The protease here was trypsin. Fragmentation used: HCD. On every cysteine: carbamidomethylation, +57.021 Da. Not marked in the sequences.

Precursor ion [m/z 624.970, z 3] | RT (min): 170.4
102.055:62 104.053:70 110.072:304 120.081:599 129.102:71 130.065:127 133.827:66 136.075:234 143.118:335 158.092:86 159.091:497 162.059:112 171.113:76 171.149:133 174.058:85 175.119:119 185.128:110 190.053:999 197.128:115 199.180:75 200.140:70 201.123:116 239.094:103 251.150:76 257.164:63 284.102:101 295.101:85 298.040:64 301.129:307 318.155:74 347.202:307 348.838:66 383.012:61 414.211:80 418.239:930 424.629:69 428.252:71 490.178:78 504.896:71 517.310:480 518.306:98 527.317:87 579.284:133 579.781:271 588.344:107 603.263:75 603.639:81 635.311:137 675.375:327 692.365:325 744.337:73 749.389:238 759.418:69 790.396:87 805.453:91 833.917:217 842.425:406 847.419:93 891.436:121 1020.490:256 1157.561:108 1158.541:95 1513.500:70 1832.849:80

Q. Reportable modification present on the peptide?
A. Yes, modified as follows: acetylation on the N-terminus and oxidation on M1.

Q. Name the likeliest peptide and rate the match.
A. [+42.0106]-M[+15.9949]WNLLHETDSAVATAR (0.99)

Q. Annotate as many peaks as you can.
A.
imm E: 102.06
imm M: 104.05
imm H: 110.07
int AV-CO: 143.12
y_1-NH3: 158.09
imm W: 159.09
a_1: 162.06
int AV: 171.11
y_1: 175.12
b_1: 190.05
int LH: 251.15
int WN: 301.13
y_3: 347.20
int WNL: 414.21
y_4: 418.24
b_3: 490.18
y_5: 517.31
y_11(2+): 579.28
y_6: 588.34
b_4: 603.26
precursor-CH4SO(3+): 603.64
y_7: 675.38
y_13(2+): 692.37
y_14(2+): 749.39
y_8: 790.40
y_15-NH3(2+): 833.92
y_15(2+): 842.43
y_9: 891.44
y_10: 1020.49
y_11: 1157.56